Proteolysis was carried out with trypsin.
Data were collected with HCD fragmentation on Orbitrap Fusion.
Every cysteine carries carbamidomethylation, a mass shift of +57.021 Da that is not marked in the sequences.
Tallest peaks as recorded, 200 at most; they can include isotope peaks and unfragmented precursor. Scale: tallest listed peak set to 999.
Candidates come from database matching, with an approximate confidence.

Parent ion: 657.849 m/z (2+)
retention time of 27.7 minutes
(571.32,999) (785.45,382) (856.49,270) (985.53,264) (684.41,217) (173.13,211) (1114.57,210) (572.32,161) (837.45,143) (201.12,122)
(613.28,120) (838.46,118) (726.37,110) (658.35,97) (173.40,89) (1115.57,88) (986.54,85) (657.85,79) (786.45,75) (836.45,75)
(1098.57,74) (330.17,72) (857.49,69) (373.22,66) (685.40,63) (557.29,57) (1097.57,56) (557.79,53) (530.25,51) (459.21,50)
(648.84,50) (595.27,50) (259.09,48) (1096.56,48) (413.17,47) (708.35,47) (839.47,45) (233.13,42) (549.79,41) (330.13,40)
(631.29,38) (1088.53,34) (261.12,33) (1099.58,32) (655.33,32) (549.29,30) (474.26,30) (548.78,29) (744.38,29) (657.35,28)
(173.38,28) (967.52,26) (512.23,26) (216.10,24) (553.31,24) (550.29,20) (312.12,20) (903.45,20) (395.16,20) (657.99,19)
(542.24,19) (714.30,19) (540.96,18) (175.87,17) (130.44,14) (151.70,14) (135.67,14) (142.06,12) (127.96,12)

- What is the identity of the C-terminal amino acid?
  R, arginine.

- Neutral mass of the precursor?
  1313.683 Da, i.e. (m/z − 1.00728) × 2.

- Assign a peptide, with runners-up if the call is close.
  SLEQ(deam)ATLPTPTR
Estimated confidence: 99%
Other possibilities: none close

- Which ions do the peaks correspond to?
  - 173.13: a2
- 201.12: b2
- 259.09: int(EQ(deam))
- 312.12: int(EQ(deam)A-H2O)
- 330.13: int(EQ(deam)A)
- 330.17: b3
- 373.22: y3
- 459.21: b4
- 474.26: y4
- 512.23: b5-H2O
- 530.25: b5
- 548.78: y10-H2O++
- 553.31: y5-H2O
- 571.32: y5
- 572.32: y5 13C
- 613.28: b6-H2O
- 631.29: b6
- 648.84: precursor-H2O++
- 657.85: precursor++
- 658.35: precursor++ 13C
- 684.41: y6
- 685.40: y6 13C
- 726.37: b7-H2O
- 744.38: b7
- 785.45: y7
- 786.45: y7 13C
- 856.49: y8
- 857.49: y8 13C
- 967.52: y9-H2O
- 985.53: y9
- 986.54: y9 13C
- 1096.56: y10-H2O
- 1114.57: y10
- 1115.57: y10 13C